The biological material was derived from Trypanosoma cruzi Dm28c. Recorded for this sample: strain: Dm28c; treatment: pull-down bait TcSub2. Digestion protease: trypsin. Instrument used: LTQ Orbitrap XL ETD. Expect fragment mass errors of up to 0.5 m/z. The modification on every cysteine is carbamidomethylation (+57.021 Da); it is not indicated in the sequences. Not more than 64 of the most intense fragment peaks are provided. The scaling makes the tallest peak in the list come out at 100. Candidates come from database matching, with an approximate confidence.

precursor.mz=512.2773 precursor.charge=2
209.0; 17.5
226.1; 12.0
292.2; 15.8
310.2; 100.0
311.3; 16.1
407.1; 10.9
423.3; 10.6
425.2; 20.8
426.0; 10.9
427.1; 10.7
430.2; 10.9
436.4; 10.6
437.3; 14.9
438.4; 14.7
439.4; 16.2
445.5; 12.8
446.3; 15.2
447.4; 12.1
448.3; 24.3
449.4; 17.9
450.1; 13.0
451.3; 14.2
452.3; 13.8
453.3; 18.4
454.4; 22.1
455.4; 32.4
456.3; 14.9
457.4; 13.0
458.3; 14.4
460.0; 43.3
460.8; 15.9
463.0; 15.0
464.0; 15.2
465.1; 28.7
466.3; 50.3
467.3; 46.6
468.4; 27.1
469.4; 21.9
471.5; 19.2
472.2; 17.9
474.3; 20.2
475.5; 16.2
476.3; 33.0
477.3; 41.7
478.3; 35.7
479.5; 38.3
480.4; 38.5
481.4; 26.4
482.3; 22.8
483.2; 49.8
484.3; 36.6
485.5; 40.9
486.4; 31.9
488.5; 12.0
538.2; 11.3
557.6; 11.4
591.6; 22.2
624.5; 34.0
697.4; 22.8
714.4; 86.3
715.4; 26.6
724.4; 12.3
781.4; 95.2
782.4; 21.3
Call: NKGSVIDYK (very high, 99%)
Chemical formula: C45H74N12O15 | Monoisotopic mass: 1022.5397 Da | Mass error: +0.4 ppm | Matched intensity: 28% | Bond coverage: 6 of 8 | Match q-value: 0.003 | Protein: Regulatory subunit of protein kinase a-like protein (TCDM_02777, V5DLV2) | Residues: 72-80 | Order taken from the database: S4-V5, Y8-K9
Fragment matches:
226.1 b2-NH3
292.2 y2-H2O
310.2 y2
425.2 y3
455.4 y8^2
538.2 y4
697.4 b7-NH3
714.4 b7
715.4 b7+i
724.4 y6
781.4 y7
782.4 y7+i